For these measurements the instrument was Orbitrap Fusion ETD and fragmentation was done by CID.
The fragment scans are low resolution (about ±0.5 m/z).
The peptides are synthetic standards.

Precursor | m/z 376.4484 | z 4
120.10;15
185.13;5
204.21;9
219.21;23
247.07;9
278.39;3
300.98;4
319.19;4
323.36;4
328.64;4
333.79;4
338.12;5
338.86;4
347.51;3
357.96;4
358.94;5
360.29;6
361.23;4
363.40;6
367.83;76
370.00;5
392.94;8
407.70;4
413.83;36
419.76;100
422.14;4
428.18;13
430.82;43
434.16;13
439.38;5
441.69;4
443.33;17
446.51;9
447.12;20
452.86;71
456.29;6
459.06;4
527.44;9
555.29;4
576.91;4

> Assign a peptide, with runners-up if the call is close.
1) FVRSQTTQVHDGK (very strong)

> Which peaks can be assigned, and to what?
immonium F (120.10); y2 (204.21); a2 (219.21); b2 (247.07); y3 (319.19); b6^2 (360.29); y10^3 (367.83); y7^2 (392.94); y11^3 (419.76); b11^3 or y8-18^2 (434.16); y8^2 (443.33); y12^3 (452.86); y4 (456.29); y5 (555.29)